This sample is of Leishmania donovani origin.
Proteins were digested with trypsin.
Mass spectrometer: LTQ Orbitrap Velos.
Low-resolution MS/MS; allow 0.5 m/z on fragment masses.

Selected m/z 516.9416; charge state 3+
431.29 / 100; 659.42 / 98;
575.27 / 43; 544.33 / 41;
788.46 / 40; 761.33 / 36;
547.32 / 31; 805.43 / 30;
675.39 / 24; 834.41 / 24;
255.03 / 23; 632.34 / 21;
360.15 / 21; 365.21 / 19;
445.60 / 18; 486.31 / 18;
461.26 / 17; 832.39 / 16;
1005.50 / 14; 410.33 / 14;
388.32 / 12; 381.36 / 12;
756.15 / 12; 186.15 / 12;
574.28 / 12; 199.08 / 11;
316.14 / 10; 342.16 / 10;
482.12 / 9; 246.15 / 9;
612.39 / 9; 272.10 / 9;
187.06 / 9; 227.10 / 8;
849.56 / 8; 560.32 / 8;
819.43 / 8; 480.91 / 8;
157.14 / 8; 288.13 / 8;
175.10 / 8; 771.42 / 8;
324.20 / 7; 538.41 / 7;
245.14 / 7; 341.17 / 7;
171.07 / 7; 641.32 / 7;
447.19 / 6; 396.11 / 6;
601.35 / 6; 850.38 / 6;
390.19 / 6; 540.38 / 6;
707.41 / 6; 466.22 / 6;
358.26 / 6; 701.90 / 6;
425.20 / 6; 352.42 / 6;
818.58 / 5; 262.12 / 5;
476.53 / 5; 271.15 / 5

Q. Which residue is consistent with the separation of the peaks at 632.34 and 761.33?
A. The step is 128.99; glutamate (E) has residue mass 129.04 and matches it.

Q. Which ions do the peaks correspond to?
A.
mz,ion
246.15,y2
360.15,y3
431.29,y4
544.33,y5
659.42,y6
788.46,y7
365.21,b4
575.27,b6
288.13,b6^2
632.34,b7
761.33,b8
381.36,b8^2
445.60,b9^2
1005.50,b10
701.90,b14^2
342.16,y3-H2O
641.32,y6-H2O
771.42,y7-NH3
547.32,a6

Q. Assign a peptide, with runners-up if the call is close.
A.
* VHGAPLGEEDIANVK: 0.99

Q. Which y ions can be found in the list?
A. y2, y3, y4, y5, y6 and y7.